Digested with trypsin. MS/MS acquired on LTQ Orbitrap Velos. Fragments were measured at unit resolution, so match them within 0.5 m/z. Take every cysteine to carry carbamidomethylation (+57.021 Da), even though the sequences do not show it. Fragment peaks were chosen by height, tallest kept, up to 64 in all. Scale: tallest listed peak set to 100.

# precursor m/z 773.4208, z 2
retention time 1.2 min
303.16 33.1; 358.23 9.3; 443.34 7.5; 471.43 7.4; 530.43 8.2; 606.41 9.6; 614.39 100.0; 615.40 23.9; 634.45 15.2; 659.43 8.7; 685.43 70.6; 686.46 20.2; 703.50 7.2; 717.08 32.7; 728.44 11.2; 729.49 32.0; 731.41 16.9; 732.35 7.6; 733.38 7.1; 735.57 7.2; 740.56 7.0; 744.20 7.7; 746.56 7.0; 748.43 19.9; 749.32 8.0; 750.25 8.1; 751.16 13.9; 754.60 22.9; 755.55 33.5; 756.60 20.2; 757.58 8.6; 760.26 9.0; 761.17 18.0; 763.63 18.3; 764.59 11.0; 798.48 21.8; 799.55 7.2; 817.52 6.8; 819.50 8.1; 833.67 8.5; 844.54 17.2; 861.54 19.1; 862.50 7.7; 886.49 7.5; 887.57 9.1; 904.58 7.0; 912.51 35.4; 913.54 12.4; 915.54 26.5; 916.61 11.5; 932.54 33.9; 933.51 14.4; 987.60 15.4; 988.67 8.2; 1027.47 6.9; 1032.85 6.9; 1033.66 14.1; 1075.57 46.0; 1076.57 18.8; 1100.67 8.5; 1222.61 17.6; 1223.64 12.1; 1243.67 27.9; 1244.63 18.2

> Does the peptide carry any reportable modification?
No, nothing to report.

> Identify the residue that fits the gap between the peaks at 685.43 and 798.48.
A residue mass of 113.08, that of leucine or isoleucine (L/I), matches the observed gap of 113.05.

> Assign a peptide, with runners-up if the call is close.
1. LPLFYNLAPVDQR - 0.99

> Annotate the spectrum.
303.16: y2
443.34: a4
471.43: b4
606.41: a5
614.39: y5
615.40: y5 iso1
634.45: b5
685.43: y6
686.46: y6 iso1
717.08: y12²⁺
731.41: b6-NH3
732.35: b6-NH3 iso1
748.43: b6
749.32: b6 iso1
798.48: y7
799.55: y7 iso1
844.54: b7-NH3
861.54: b7
862.50: b7 iso1
904.58: a8
912.51: y8
913.54: y8 iso1
915.54: b8-NH3
916.61: b8-NH3 iso1
932.54: b8
933.51: b8 iso1
1075.57: y9
1076.57: y9 iso1
1100.67: a10
1222.61: y10
1223.64: y10 iso1
1243.67: b11
1244.63: b11 iso1

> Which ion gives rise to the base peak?
The peak at m/z 614.39 is assigned to y5, which represents the last 5 residues (PVDQR), charge 1+.